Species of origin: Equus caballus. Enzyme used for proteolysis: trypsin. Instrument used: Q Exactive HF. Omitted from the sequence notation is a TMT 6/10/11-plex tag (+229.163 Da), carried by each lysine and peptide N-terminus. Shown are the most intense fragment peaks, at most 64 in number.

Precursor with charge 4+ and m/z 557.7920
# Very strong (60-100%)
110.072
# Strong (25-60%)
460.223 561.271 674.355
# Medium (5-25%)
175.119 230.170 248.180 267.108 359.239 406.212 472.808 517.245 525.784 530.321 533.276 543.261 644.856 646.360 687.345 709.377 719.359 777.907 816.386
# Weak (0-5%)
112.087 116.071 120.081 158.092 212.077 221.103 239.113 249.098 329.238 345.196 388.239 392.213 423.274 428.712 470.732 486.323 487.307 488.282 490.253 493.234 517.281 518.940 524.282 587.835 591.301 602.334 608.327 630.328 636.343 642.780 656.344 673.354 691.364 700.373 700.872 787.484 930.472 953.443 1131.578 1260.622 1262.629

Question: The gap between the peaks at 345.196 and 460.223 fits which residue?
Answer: The gap comes to 115.027. The residue that fits is aspartate (D), residue mass 115.027.

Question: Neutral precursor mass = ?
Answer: It comes to 2227.139 Da, via (m/z − 1.00728) × 4.

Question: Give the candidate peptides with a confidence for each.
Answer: DDTIHENDDVKEAIR - 99%

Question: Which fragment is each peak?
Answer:
  175.119 y1
  359.239 y3
  488.282 y4
  423.274 y5^2
  472.808 y6^2
  530.321 y7^2
  587.835 y8^2
  644.856 y9^2
  709.377 y10^2
  777.907 y11^2
  518.940 y11^3
  345.196 b1
  460.223 b2
  561.271 b3
  674.355 b4
  406.212 b5^2
  470.732 b6^2
  642.780 b9^2
  158.092 y1-NH3
  636.343 y9-NH3^2
  700.373 y10-H2O^2
  543.261 b3-H2O
  656.344 b4-H2O
  533.276 a3
  646.360 a4
  239.113 internal HE-CO
  249.098 internal HE-H2O
  267.108 internal HE
  487.307 internal KE
  110.072 immonium H
  112.087 immonium R-NH3
  230.170 tag ion
  700.872 y10-H2O^2 isotope

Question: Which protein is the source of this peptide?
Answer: Cytochrome b-c1 complex subunit 7 (UQCRB, F6Z0Q3), residues 3 to 17.

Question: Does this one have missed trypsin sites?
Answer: Yes, 1; the enzyme did not cut after K11.

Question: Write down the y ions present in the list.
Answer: y1, y3, y4, y5, y6, y7, y8, y9, y10 and y11.

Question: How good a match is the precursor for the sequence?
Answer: The calculated m/z comes out at 557.7944, for an error of -4.4 ppm.